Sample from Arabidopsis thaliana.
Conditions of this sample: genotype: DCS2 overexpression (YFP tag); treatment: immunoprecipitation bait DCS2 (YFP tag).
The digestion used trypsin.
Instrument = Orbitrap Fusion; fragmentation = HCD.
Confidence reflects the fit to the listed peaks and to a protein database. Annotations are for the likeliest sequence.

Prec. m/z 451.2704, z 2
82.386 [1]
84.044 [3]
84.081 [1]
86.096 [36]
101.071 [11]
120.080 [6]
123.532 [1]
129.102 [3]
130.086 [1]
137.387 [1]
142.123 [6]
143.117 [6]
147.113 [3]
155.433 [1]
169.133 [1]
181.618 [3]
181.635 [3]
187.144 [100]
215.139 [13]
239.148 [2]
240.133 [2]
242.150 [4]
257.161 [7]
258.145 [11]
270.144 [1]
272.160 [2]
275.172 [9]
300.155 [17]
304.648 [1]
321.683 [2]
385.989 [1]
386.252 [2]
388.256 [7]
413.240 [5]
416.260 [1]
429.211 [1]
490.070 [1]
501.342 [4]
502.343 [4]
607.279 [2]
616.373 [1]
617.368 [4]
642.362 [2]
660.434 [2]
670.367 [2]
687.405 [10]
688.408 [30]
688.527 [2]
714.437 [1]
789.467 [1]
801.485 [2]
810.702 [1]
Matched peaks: 84.044 imm. Q-NH3, 84.081 imm. K-NH3, 86.096 imm. L/I, 101.071 imm. Q, 129.102 y(1)-H2O, 130.086 y(1)-NH3, 147.113 y(1), 187.144 a(2), 215.139 b(2), 242.150 IQ internal, 257.161 y(2)-H2O, 258.145 y(2)-NH3, 275.172 y(2), 300.155 IAD internal, 388.256 y(3), 413.240 IADI internal, 501.342 y(4), 616.373 y(5), 687.405 y(6)
Likeliest peptide: TIADIIQK
Confidence: 99%
Next best: none in contention
Error: -2.0 ppm
Share of listed intensity explained: 71%
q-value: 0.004
Precursor neutral mass: 900.526 Da
Stretches of unproven order: T1-I2